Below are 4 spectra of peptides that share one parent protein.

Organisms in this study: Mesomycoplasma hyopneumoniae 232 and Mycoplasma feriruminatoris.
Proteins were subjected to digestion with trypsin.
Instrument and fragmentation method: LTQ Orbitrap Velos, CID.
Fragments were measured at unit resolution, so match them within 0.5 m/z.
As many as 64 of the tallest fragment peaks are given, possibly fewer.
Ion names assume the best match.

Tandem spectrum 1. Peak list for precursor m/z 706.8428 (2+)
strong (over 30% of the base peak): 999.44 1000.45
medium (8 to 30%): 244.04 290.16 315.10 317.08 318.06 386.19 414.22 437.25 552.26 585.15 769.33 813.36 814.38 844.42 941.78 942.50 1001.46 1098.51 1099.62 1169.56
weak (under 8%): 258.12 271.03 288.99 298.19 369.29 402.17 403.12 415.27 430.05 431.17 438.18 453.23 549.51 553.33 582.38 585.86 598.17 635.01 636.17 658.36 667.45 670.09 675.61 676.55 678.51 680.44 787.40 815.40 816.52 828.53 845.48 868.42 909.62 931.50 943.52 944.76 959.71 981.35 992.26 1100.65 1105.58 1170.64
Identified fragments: 437.25 y3 +YVR; 552.26 y4 +D; 813.36 y6 +NF; 942.50 y7 +E; 999.44 y8 +G; 1098.51 y9 +V; 1169.56 y10 +A; 585.15 y10²⁺; 244.04 b3 +SGV; 315.10 b4 +A; 414.22 b5 +V; 981.35 y8-H2O; 453.23 b6-H2O; 582.38 b7-H2O; 844.42 b9-NH3; 386.19 a5; 415.27 b5 iso1; 814.38 y6 iso1; 845.48 b9-NH3 iso1; 943.52 y7 iso1; 1000.45 y8 iso1; 1099.62 y9 iso1; 1170.64 y10 iso1
Putative peptide: SGVAVGENFDYVR
Estimated probability: 99%

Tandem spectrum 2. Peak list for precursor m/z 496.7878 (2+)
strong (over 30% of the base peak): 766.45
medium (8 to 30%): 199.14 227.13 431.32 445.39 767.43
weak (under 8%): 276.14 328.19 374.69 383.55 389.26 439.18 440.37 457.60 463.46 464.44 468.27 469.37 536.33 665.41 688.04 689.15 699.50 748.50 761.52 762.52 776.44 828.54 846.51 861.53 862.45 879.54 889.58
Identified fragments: 276.14 y2 +EK; 389.26 y3 +L; 536.33 y4 +F; 665.41 y5 +E; 766.45 y6 +T; 879.54 y7 +I; 227.13 b2 +LI; 846.51 b7; 861.53 y7-H2O; 431.32 y7-H2O²⁺; 828.54 b7-H2O; 199.14 a2; 767.43 y6 iso1
Putative peptide: LITEFLEK
Estimated probability: 99%

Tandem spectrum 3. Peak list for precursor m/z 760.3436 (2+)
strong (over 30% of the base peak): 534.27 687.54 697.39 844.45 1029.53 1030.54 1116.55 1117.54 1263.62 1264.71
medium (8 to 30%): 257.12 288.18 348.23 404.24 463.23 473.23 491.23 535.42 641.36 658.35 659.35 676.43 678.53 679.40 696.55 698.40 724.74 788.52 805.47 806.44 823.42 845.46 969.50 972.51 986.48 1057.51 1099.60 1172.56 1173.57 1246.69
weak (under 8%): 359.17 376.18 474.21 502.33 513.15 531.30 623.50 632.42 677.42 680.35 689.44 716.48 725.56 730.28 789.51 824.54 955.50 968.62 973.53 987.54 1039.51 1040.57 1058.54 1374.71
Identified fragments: 348.23 y3 +SNK; 463.23 y4 +D; 534.27 y5 +A; 697.39 y6 +Y; 844.45 y7 +F; 972.51 y8 +Q; 1029.53 y9 +G; 1116.55 y10 +S; 1263.62 y11 +F; 632.42 y11²⁺; 696.55 y12²⁺ +Q; 257.12 b3 +AGQ; 404.24 b4 +F; 491.23 b5 +S; 676.43 b7 +GQ; 823.42 b8 +F; 986.48 b9 +Y; 1057.51 b10 +A; 1172.56 b11 +D; 679.40 y6-H2O; 955.50 y8-NH3; 1099.60 y10-NH3; 623.50 y11-H2O²⁺; 1374.71 y12-NH3; 687.54 y12-H2O²⁺; 473.23 b5-H2O; 531.30 b6-NH3; 658.35 b7-H2O; 659.35 b7-NH3; 805.47 b8-H2O; 806.44 b8-NH3; 968.62 b9-H2O; 969.50 b9-NH3; 1039.51 b10-H2O; 376.18 a4; 535.42 y5 iso1; 677.42 b7 iso1; 698.40 y6 iso1; 824.54 b8 iso1; 845.46 y7 iso1; 973.53 y8 iso1; 987.54 b9 iso1; 1030.54 y9 iso1; 1058.54 b10 iso1; 1117.54 y10 iso1; 1173.57 b11 iso1; 1264.71 y11 iso1
Putative peptide: AGQFSGQFYADSNK
Estimated probability: 99%

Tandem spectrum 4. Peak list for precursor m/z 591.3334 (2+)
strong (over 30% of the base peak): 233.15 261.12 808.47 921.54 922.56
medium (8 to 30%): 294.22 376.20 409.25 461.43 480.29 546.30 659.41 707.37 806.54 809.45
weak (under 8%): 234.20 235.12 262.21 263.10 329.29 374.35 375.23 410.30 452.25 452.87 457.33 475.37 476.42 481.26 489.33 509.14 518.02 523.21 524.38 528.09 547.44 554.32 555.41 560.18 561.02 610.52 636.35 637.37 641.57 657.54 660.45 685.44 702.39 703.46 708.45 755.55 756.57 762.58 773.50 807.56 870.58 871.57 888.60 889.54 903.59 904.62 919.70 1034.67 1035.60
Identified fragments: 294.22 y2 +FK; 409.25 y3 +D; 480.29 y4 +A; 707.37 y6 +NL; 808.47 y7 +T; 921.54 y8 +I; 461.43 y8²⁺; 1034.67 y9 +L; 261.12 b2 +FL; 374.35 b3 +I; 475.37 b4 +T; 702.39 b6 +NL; 773.50 b7 +A; 888.60 b8 +D; 1035.60 b9 +F; 903.59 y8-H2O; 457.33 b4-H2O; 685.44 b6-NH3; 755.55 b7-H2O; 870.58 b8-H2O; 233.15 a2; 375.23 b3 iso1; 410.30 y3 iso1; 476.42 b4 iso1; 481.26 y4 iso1; 703.46 b6 iso1; 708.45 y6 iso1; 809.45 y7 iso1; 889.54 b8 iso1; 922.56 y8 iso1
Putative peptide: FLITNLADFK
Estimated probability: 99%

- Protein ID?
  Isoleucine--tRNA ligase (ileS, Q602B7, Mesomycoplasma hyopneumoniae).

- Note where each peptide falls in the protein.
  SGVAVGENFDYVR (241-253), AGQFSGQFYADSNK (357-370), LITEFLEK (371-378), FLITNLADFK (646-655).

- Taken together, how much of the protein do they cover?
  The covered part amounts to 45 of 886 residues (5%).